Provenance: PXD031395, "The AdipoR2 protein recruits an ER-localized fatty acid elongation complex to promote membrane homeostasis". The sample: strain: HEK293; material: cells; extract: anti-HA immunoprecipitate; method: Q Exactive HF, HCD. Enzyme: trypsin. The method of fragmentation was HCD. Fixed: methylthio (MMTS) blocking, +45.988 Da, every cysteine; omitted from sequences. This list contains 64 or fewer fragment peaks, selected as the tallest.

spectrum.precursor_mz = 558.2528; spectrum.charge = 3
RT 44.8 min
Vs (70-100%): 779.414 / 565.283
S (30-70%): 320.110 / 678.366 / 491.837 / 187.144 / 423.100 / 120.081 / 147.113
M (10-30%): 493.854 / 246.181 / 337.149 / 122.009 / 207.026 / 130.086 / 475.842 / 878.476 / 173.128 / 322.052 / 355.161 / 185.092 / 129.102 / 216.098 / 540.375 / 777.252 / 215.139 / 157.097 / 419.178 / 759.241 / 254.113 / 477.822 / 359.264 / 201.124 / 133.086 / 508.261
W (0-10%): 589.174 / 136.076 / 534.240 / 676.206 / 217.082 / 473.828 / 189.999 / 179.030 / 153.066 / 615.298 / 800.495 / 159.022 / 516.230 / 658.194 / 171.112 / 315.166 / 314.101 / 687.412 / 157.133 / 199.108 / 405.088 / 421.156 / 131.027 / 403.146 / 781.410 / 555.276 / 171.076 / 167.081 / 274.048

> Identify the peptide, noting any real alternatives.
{"CGDTPSSTVTLGCLVK": "99%"}

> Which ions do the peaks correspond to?
a1 at 122.009; y1-H2O at 129.102; y1-NH3 at 130.086; y1 at 147.113; internal-PS-CO at 157.097; internal-PS-H2O at 167.081; internal-LG at 171.112; internal-TV-CO at 173.128; a2 at 179.030; internal-PS at 185.092; internal-TL-CO at 187.144; internal-TP at 199.108; internal-TV at 201.124; b2 at 207.026; internal-TL at 215.139; internal-DT at 217.082; y2 at 246.181; internal-LGC at 320.110; b3 at 322.052; y3 at 359.264; b4-H2O at 405.088; internal-GCLV at 419.178; internal-TLGC at 421.156; b4 at 423.100; y4 at 508.261; y5 at 565.283; b6-H2O at 589.174; b7-H2O at 676.206; y6 at 678.366; b8-H2O at 777.252; y7 at 779.414; y8 at 878.476